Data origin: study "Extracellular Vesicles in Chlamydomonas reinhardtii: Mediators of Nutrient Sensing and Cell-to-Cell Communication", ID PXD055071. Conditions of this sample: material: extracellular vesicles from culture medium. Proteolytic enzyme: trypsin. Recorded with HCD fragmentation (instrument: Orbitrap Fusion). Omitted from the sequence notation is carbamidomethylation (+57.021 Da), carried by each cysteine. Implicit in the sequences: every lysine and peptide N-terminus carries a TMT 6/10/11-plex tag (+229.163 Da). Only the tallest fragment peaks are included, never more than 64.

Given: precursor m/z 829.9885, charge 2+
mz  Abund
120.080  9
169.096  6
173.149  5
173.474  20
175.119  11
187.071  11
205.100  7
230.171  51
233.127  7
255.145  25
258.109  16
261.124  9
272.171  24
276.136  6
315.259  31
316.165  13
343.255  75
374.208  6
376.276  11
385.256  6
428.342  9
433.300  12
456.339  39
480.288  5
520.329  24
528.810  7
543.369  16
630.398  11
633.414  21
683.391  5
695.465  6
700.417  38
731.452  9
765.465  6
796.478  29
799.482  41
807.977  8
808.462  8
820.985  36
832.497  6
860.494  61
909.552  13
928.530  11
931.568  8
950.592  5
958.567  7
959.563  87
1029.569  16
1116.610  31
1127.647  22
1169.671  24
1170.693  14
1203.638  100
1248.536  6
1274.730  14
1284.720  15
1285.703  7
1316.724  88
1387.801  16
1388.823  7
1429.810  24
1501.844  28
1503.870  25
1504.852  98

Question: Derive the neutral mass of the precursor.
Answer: Take the m/z, subtract 1.00728, multiply what remains by 2, and you get 1657.962 Da.

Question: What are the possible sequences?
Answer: LISSTEVPAFIPR
Assignment confidence: confident
Other candidates: -

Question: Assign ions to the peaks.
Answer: 120.080 = immonium F, 169.096 = internal-PA, 175.119 = y1, 230.171 = tag ion, 255.145 = y2-17, 272.171 = y2, 315.259 = a1, 316.165 = internal-PAF, 343.255 = b1, 385.256 = y3, 428.342 = a2, 456.339 = b2, 543.369 = b3, 630.398 = b4, 683.391 = y6-17, 700.417 = y6, 731.452 = b5, 799.482 = y7, 820.985 = prec-18(2+), 832.497 = a6, 860.494 = b6, 928.530 = y8, 931.568 = a7, 959.563 = b7, 1029.569 = y9, 1116.610 = y10, 1127.647 = b9, 1203.638 = y11, 1274.730 = b10, 1316.724 = y12, 1387.801 = b11

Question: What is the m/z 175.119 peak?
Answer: The peak at m/z 175.119 is the ion y1, which here means the last residue (R), charge 1+.